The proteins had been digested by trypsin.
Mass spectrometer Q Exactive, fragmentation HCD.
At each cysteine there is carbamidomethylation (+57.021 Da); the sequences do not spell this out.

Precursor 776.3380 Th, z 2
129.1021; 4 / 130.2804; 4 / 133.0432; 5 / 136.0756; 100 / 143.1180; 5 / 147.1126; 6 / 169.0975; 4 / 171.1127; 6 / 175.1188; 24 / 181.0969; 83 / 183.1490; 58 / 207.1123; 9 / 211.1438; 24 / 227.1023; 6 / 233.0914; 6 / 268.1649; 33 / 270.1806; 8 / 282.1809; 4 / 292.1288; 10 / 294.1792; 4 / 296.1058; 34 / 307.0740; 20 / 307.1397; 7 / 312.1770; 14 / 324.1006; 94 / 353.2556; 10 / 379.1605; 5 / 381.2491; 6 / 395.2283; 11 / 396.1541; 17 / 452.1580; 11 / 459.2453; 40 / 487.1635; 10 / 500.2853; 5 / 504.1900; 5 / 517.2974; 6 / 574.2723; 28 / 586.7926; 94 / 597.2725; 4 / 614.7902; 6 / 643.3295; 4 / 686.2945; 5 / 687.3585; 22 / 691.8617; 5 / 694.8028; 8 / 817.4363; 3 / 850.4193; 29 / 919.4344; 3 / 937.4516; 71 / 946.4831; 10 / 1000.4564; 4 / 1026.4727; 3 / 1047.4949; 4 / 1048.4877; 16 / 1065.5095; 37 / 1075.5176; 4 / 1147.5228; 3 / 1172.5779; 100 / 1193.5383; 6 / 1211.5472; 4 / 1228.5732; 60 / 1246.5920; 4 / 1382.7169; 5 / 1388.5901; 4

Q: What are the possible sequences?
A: YCYQSYIDFHR
Match confidence: 99%

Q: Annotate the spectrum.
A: 136.0756 immonium Y | 324.1006 b2 | 937.4516 y7 | 1228.5732 y9 | 459.2453 y3 | 1065.5095 y8 | 296.1058 a2 | 850.4193 y6 | 574.2723 y4 | 175.1188 y1 | 687.3585 y5 | 1048.4877 y8-NH3 | 312.1770 y2 | 452.1580 int CYQ | 487.1635 b3 | 292.1288 int YQ | 694.8028 y10(2+) | 614.7902 y9(2+) | 133.0432 immonium C(cam) | 379.1605 int YQS | 686.2945 y10-NH3(2+) | 1211.5472 y9-NH3 | 1047.4949 y8-H2O | 919.4344 y7-H2O

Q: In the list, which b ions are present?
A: b2 and b3.

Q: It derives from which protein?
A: Cytochrome c oxidase subunit (PSYICH_LOCUS486, A0A9P0G7T2), residues 26 to 36.